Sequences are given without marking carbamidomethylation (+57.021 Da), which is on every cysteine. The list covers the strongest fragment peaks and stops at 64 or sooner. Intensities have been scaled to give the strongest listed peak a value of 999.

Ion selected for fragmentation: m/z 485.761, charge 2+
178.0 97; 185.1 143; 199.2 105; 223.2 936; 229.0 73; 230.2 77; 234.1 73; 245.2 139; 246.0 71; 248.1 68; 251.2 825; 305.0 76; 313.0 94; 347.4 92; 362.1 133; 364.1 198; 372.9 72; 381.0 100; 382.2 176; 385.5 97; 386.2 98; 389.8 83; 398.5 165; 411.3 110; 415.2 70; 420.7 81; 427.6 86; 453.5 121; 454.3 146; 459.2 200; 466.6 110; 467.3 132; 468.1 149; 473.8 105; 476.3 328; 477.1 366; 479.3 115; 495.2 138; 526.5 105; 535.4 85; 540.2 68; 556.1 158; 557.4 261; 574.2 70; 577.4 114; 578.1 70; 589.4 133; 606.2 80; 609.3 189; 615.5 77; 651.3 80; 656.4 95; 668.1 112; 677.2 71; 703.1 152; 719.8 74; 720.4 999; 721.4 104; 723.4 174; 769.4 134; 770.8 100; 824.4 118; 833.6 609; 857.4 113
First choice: HLMINNTK
Confidence: 99%
Explained intensity: 53%; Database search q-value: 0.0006; Termini: one end was not made by the enzyme; Residues whose order the peaks leave open: none
Fragment ions: a2 at 223.2; y2-H2O at 230.2; b2-NH3 at 234.1; y2 at 248.1; b2 at 251.2; y3 at 362.1; b3 at 382.2; a4 at 467.3; y4 at 476.3; p-H2O++ at 477.1; b4 at 495.2; y5 at 589.4; b5 at 609.3; y6 at 720.4; y6 iso1 at 721.4; b6 at 723.4; b7 at 824.4; y7 at 833.6

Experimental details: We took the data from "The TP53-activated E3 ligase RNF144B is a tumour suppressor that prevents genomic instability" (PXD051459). The sample derives from Mus musculus. Recorded for this sample: material: oncogene-expressing (E1A, HRas G12V) mouse embryonic fibroblasts; genotype: control shRNA (Renilla); medium: DMEM with 10% FBS. Protein digestion was performed with trypsin. MS2 spectra: HCD, acquired on Orbitrap Eclipse. Low-resolution MS/MS; allow 0.5 m/z on fragment masses.